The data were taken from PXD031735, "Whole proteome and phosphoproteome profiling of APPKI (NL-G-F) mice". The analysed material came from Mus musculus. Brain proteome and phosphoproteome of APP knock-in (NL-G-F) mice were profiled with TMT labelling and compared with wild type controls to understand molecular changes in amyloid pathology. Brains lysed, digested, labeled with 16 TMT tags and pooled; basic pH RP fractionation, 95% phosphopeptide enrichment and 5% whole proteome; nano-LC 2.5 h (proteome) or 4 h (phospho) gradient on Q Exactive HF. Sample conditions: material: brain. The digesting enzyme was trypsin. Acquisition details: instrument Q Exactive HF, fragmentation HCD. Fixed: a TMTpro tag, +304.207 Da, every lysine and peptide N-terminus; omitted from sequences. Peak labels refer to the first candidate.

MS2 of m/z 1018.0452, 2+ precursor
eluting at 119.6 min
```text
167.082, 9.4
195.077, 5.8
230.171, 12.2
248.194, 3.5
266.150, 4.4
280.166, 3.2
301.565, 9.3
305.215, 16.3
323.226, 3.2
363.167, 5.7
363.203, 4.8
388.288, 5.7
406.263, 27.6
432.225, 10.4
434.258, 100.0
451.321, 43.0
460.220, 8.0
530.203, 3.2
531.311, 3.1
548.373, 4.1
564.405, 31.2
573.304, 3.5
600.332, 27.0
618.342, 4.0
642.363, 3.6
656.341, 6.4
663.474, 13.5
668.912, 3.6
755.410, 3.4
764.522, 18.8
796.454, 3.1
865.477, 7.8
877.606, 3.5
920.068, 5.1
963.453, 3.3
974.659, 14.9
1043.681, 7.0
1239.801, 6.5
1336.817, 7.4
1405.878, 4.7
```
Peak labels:
305.215  intact tag
406.263  a1
434.258  b1
451.321  y1
531.311  b2
564.405  y2
600.332  b3-H3PO4
663.474  y3
764.522  y4
796.454  b5-H3PO4
877.606  y5
963.453  b6-H3PO4
974.659  y6
1043.681  y7-H3PO4
1239.801  y9-H3PO4
Assignment: EPS[Phospho]PVS[Phospho]PITVLK
Reliability: very strong
Elemental formula: C74[13C]14H151N15[15N]4O30P2
Calculated monoisotopic mass: 2034.0701 Da
Error: +2.8 ppm
Matched intensity: 69%
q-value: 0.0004
Protein match: Neuronal acetylcholine receptor subunit alpha-4 (Chrna4, O70174)
Measured neutral mass: 2034.076 Da